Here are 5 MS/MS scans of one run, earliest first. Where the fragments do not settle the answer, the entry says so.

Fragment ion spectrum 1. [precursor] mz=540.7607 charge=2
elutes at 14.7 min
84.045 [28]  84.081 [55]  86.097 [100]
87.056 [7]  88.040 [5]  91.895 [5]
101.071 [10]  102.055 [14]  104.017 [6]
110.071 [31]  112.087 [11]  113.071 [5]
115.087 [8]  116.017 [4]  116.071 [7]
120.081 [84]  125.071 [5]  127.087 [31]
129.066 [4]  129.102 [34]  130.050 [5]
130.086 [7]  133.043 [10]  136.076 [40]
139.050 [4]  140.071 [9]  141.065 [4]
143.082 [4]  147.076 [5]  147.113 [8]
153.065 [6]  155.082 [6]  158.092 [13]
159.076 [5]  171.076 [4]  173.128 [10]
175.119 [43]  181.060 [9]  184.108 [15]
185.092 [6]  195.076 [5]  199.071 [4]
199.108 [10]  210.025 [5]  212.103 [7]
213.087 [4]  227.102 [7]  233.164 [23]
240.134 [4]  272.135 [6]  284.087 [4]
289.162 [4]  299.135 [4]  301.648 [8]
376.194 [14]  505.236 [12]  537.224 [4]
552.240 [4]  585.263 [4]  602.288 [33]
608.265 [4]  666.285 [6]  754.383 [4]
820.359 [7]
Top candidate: FLGPNSC(cam)SAK 60%
Marked peaks:
84.045 [28](n/a)  84.081 [55](imm K-NH3)  86.097 [100](imm L/I)
87.056 [7](imm N)  88.040 [5](n/a)  91.895 [5](n/a)
101.071 [10](n/a)  102.055 [14](n/a)  104.017 [6](n/a)
110.071 [31](n/a)  112.087 [11](n/a)  113.071 [5](n/a)
115.087 [8](n/a)  116.017 [4](n/a)  116.071 [7](n/a)
120.081 [84](imm F)  125.071 [5](n/a)  127.087 [31](n/a)
129.066 [4](n/a)  129.102 [34](y1-H2O)  130.050 [5](n/a)
130.086 [7](y1-NH3)  133.043 [10](imm C(cam))  136.076 [40](n/a)
139.050 [4](n/a)  140.071 [9](n/a)  141.065 [4](n/a)
143.082 [4](n/a)  147.076 [5](n/a)  147.113 [8](y1)
153.065 [6](n/a)  155.082 [6](n/a)  158.092 [13](n/a)
159.076 [5](n/a)  171.076 [4](n/a)  173.128 [10](n/a)
175.119 [43](n/a)  181.060 [9](n/a)  184.108 [15](n/a)
185.092 [6](n/a)  195.076 [5](n/a)  199.071 [4](n/a)
199.108 [10](n/a)  210.025 [5](n/a)  212.103 [7](n/a)
213.087 [4](n/a)  227.102 [7](n/a)  233.164 [23](a2)
240.134 [4](n/a)  272.135 [6](n/a)  284.087 [4](n/a)
289.162 [4](n/a)  299.135 [4](PNS internal)  301.648 [8](n/a)
376.194 [14](n/a)  505.236 [12](n/a)  537.224 [4](n/a)
552.240 [4](y5)  585.263 [4](n/a)  602.288 [33](n/a)
608.265 [4](n/a)  666.285 [6](y6)  754.383 [4](n/a)
820.359 [7](y8)

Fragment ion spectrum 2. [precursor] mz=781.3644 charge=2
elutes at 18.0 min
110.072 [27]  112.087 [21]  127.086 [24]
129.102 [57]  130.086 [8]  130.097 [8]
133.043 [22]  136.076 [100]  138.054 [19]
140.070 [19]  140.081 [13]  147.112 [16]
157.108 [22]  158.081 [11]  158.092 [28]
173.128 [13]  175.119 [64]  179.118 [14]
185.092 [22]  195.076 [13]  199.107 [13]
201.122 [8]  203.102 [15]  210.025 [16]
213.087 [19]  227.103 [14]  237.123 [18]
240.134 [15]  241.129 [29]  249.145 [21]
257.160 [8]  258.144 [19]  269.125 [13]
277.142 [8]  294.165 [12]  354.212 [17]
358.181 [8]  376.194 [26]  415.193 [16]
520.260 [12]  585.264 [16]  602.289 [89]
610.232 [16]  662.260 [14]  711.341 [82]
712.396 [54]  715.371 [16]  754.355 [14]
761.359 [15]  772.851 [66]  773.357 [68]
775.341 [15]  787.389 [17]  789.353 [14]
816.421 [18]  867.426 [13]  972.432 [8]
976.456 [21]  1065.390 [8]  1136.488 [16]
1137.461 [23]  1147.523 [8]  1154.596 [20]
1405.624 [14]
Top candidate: REEC(pam)SIPVC(cam)GQGR 40%
Marked peaks:
110.072 [27](n/a)  112.087 [21](imm R-NH3)  127.086 [24](n/a)
129.102 [57](n/a)  130.086 [8](n/a)  130.097 [8](n/a)
133.043 [22](imm C(cam))  136.076 [100](n/a)  138.054 [19](n/a)
140.070 [19](n/a)  140.081 [13](n/a)  147.112 [16](n/a)
157.108 [22](y1-H2O)  158.081 [11](n/a)  158.092 [28](y1-NH3)
173.128 [13](n/a)  175.119 [64](y1)  179.118 [14](n/a)
185.092 [22](n/a)  195.076 [13](n/a)  199.107 [13](n/a)
201.122 [8](n/a)  203.102 [15](n/a)  210.025 [16](n/a)
213.087 [19](n/a)  227.103 [14](n/a)  237.123 [18](n/a)
240.134 [15](n/a)  241.129 [29](n/a)  249.145 [21](n/a)
257.160 [8](n/a)  258.144 [19](n/a)  269.125 [13](b2-NH3)
277.142 [8](n/a)  294.165 [12](n/a)  354.212 [17](n/a)
358.181 [8](n/a)  376.194 [26](n/a)  415.193 [16](b3)
520.260 [12](n/a)  585.264 [16](n/a)  602.289 [89](n/a)
610.232 [16](n/a)  662.260 [14](n/a)  711.341 [82](n/a)
712.396 [54](n/a)  715.371 [16](n/a)  754.355 [14](n/a)
761.359 [15](a6)  772.851 [66](parent-NH3++)  773.357 [68](y7)
775.341 [15](n/a)  787.389 [17](n/a)  789.353 [14](b6)
816.421 [18](n/a)  867.426 [13](n/a)  972.432 [8](n/a)
976.456 [21](n/a)  1065.390 [8](n/a)  1136.488 [16](n/a)
1137.461 [23](n/a)  1147.523 [8](y10)  1154.596 [20](n/a)
1405.624 [14](y12)

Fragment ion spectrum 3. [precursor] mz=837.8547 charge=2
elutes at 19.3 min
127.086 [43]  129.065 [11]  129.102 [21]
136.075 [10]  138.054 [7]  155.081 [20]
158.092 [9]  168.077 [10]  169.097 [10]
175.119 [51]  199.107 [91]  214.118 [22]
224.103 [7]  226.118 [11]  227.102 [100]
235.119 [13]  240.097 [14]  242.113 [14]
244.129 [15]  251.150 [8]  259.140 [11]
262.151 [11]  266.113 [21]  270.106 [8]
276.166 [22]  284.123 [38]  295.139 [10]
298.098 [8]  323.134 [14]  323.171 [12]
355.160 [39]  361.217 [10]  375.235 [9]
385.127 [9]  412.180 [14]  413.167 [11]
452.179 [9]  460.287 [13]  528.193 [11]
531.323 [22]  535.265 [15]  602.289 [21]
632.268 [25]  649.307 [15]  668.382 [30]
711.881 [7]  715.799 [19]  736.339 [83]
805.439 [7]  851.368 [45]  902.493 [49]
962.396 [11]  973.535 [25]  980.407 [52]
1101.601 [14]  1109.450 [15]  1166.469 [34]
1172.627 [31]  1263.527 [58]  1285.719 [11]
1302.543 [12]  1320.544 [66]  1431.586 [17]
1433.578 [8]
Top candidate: PEQGPGEEDSNC(cam)VTR 99%
Termini: one end was not made by the enzyme; Order taken from the database: P1-E2
Marked peaks:
127.086 [43](GP-CO internal)  129.065 [11](n/a)  129.102 [21](n/a)
136.075 [10](n/a)  138.054 [7](n/a)  155.081 [20](GP internal)
158.092 [9](y1-NH3)  168.077 [10](n/a)  169.097 [10](n/a)
175.119 [51](y1)  199.107 [91](a2)  214.118 [22](n/a)
224.103 [7](n/a)  226.118 [11](n/a)  227.102 [100](b2)
235.119 [13](n/a)  240.097 [14](n/a)  242.113 [14](n/a)
244.129 [15](n/a)  251.150 [8](n/a)  259.140 [11](y2-NH3)
262.151 [11](n/a)  266.113 [21](PGE-H2O internal)  270.106 [8](n/a)
276.166 [22](y2)  284.123 [38](PGE internal)  295.139 [10](n/a)
298.098 [8](n/a)  323.134 [14](n/a)  323.171 [12](n/a)
355.160 [39](b3)  361.217 [10](n/a)  375.235 [9](y3)
385.127 [9](n/a)  412.180 [14](b4)  413.167 [11](PGEE internal)
452.179 [9](n/a)  460.287 [13](n/a)  528.193 [11](PGEED internal)
531.323 [22](n/a)  535.265 [15](y4)  602.289 [21](n/a)
632.268 [25](y11++)  649.307 [15](y5)  668.382 [30](n/a)
711.881 [7](n/a)  715.799 [19](y13-H2O++)  736.339 [83](y6)
805.439 [7](n/a)  851.368 [45](y7)  902.493 [49](n/a)
962.396 [11](y8-H2O)  973.535 [25](n/a)  980.407 [52](y8)
1101.601 [14](n/a)  1109.450 [15](y9)  1166.469 [34](y10)
1172.627 [31](n/a)  1263.527 [58](y11)  1285.719 [11](n/a)
1302.543 [12](y12-H2O)  1320.544 [66](y12)  1431.586 [17](y13-NH3)
1433.578 [8](n/a)

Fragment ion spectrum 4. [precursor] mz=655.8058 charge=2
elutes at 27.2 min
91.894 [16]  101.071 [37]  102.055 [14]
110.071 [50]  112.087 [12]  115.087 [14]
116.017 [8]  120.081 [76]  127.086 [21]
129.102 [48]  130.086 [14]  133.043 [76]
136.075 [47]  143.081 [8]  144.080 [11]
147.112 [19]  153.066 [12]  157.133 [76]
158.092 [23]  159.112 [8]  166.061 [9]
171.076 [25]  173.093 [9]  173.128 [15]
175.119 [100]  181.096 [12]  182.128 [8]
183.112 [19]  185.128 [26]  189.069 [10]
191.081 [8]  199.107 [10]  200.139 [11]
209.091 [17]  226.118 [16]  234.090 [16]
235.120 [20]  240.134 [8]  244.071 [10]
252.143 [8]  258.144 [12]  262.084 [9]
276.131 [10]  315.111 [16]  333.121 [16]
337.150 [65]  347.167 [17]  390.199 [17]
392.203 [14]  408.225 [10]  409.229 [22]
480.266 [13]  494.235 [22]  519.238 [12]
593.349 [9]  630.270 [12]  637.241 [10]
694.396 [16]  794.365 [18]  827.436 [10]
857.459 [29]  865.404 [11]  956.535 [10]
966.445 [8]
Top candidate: ALC(cam)TAFQENEK 95%
Termini: one end was not made by the enzyme; Order taken from the database: A1-L2, F6-Q7, N9-E10
Marked peaks:
91.894 [16](n/a)  101.071 [37](imm Q)  102.055 [14](imm E)
110.071 [50](n/a)  112.087 [12](n/a)  115.087 [14](n/a)
116.017 [8](n/a)  120.081 [76](imm F)  127.086 [21](n/a)
129.102 [48](y1-H2O)  130.086 [14](y1-NH3)  133.043 [76](imm C(cam))
136.075 [47](n/a)  143.081 [8](n/a)  144.080 [11](n/a)
147.112 [19](y1)  153.066 [12](n/a)  157.133 [76](a2)
158.092 [23](n/a)  159.112 [8](n/a)  166.061 [9](n/a)
171.076 [25](n/a)  173.093 [9](n/a)  173.128 [15](n/a)
175.119 [100](n/a)  181.096 [12](n/a)  182.128 [8](n/a)
183.112 [19](n/a)  185.128 [26](b2)  189.069 [10](n/a)
191.081 [8](n/a)  199.107 [10](n/a)  200.139 [11](n/a)
209.091 [17](n/a)  226.118 [16](n/a)  234.090 [16](n/a)
235.120 [20](n/a)  240.134 [8](n/a)  244.071 [10](n/a)
252.143 [8](n/a)  258.144 [12](y2-H2O)  262.084 [9](n/a)
276.131 [10](n/a)  315.111 [16](C(cam)TA-H2O internal)  333.121 [16](C(cam)TA internal)
337.150 [65](n/a)  347.167 [17](n/a)  390.199 [17](y3)
392.203 [14](n/a)  408.225 [10](n/a)  409.229 [22](n/a)
480.266 [13](n/a)  494.235 [22](n/a)  519.238 [12](y4)
593.349 [9](n/a)  630.270 [12](y5-NH3)  637.241 [10](n/a)
694.396 [16](n/a)  794.365 [18](y6)  827.436 [10](n/a)
857.459 [29](n/a)  865.404 [11](y7)  956.535 [10](n/a)
966.445 [8](y8)

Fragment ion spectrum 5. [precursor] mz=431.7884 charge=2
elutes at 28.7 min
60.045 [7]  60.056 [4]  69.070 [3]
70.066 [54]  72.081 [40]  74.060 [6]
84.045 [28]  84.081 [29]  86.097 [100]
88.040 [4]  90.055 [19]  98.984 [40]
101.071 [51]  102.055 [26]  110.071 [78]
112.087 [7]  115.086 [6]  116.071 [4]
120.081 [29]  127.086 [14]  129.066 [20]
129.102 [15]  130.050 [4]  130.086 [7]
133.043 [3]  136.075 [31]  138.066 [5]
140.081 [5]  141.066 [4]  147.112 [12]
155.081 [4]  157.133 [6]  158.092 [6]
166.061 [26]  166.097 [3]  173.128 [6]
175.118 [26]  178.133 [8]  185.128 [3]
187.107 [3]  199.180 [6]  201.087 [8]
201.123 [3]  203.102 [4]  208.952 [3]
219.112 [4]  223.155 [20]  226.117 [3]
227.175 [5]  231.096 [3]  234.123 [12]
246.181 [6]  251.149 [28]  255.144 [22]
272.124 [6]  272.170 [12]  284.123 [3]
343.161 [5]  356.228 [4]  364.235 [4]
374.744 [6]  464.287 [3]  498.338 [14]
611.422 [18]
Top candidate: IHLLLPR via the M+1 peak 95%
Order taken from the database: none
Marked peaks:
60.045 [7](n/a)  60.056 [4](n/a)  69.070 [3](n/a)
70.066 [54](imm P)  72.081 [40](n/a)  74.060 [6](n/a)
84.045 [28](n/a)  84.081 [29](n/a)  86.097 [100](imm L/I)
88.040 [4](n/a)  90.055 [19](n/a)  98.984 [40](n/a)
101.071 [51](n/a)  102.055 [26](n/a)  110.071 [78](imm H)
112.087 [7](imm R-NH3)  115.086 [6](n/a)  116.071 [4](n/a)
120.081 [29](n/a)  127.086 [14](n/a)  129.066 [20](n/a)
129.102 [15](n/a)  130.050 [4](n/a)  130.086 [7](n/a)
133.043 [3](n/a)  136.075 [31](n/a)  138.066 [5](n/a)
140.081 [5](n/a)  141.066 [4](n/a)  147.112 [12](n/a)
155.081 [4](n/a)  157.133 [6](n/a)  158.092 [6](y1-NH3)
166.061 [26](n/a)  166.097 [3](n/a)  173.128 [6](n/a)
175.118 [26](y1)  178.133 [8](n/a)  185.128 [3](n/a)
187.107 [3](n/a)  199.180 [6](LL-CO internal)  201.087 [8](n/a)
201.123 [3](n/a)  203.102 [4](n/a)  208.952 [3](n/a)
219.112 [4](n/a)  223.155 [20](a2)  226.117 [3](n/a)
227.175 [5](LL internal)  231.096 [3](n/a)  234.123 [12](n/a)
246.181 [6](n/a)  251.149 [28](b2)  255.144 [22](y2-NH3)
272.124 [6](n/a)  272.170 [12](y2)  284.123 [3](n/a)
343.161 [5](n/a)  356.228 [4](n/a)  364.235 [4](b3)
374.744 [6](y6++)  464.287 [3](n/a)  498.338 [14](y4)
611.422 [18](y5)

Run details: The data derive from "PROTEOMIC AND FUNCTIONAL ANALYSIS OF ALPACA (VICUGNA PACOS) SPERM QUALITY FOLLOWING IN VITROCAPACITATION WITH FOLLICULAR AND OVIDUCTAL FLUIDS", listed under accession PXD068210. Organism: Vicugna pacos. Sample details: material: follicular fluid; time: preovulatory (7-9 mm follicles). Protein digestion was performed with trypsin. MS2 spectra: HCD, acquired on Q Exactive.